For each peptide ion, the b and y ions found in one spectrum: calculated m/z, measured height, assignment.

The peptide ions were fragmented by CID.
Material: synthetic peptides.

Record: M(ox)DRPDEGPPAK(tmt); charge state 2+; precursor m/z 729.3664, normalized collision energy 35
376.276[8](y1+)  598.335[100](y9++)  631.250[69](b5+)  641.418[23](y4+)  698.440[85](y5+)  760.293[31](b6+)  827.482[77](y6+)  1039.562[23](y8+)

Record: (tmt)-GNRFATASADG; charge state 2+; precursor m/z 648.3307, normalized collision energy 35
474.267[3](b7++)  517.783[11](b8++)  553.301[9](b9++)  557.336[4](b3+)  610.815[100](b10++)  947.526[2](b7+)

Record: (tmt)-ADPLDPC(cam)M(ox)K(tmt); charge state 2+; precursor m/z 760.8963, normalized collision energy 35
301.207[4](b1+)  376.276[2](y1+)  416.234[63](b2+)  626.371[4](b4+)  683.342[2](y3+)  741.398[100](b5+)  780.395[71](y4+)  895.422[3](y5+)  1105.558[38](y7+)  1220.585[2](y8+)

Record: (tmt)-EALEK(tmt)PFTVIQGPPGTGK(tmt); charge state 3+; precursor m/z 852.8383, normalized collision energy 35
344.713[5](y5++)  359.213[10](b1+)  376.276[8](y1+)  393.240[26](y6++)  421.750[2](y7++)  430.250[8](b2+)  433.297[10](y2+)  485.780[3](y8++)  515.321[24](b5++)  534.345[8](y3+)
542.322[2](y9++)  543.334[8](b3+)  563.847[3](b6++)  591.366[11](y4+)  637.381[12](b7++)  672.377[17](b4+)  688.419[85](y5+)  715.914[13](y12++)  737.440[82](b9++)  764.440[3](y13++)
785.472[76](y6+)  793.982[100](b10++)  842.493[54](y7+)  858.011[15](b11++)  886.522[98](b12++)  935.048[8](b13++)  943.069[14](y14++)  970.552[23](y8+)  1007.591[6](y15++)  1012.085[3](b15++)
1029.635[17](b5+)  1062.609[5](b16++)  1064.133[4](y16++)  1083.636[21](y9+)  1091.120[5](b17++)  1099.651[17](y17++)  1182.704[8](y10+)  1273.756[3](b7+)  1283.752[2](y11+)  1374.803[4](b8+)
1430.820[4](y12+)  1473.872[3](b9+)  1527.873[6](y13+)  1586.956[6](b10+)  1715.014[4](b11+)  1772.036[9](b12+)

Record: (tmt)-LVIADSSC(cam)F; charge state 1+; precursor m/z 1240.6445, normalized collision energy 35
442.323[48](b2+)  500.181[2](y4+)  555.407[58](b3+)  615.208[2](y5+)  626.444[31](b4+)  686.245[11](y6+)  741.471[100](b5+)  799.329[5](y7+)  828.503[29](b6+)  898.398[35](y8+)
915.535[29](b7+)  1075.566[23](b8+)

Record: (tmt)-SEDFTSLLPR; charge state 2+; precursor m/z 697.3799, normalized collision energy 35
272.172[7](y2+)  317.202[6](b1+)  385.256[4](y3+)  446.245[13](b2+)  498.340[3](y4+)  561.272[100](b3+)  585.372[5](y5+)  686.420[5](y6+)  708.340[4](b4+)  809.388[6](b5+)
833.488[96](y7+)  896.420[12](b6+)  948.515[16](y8+)  1009.504[23](b7+)  1077.557[9](y9+)  1122.588[35](b8+)  1219.641[4](b9+)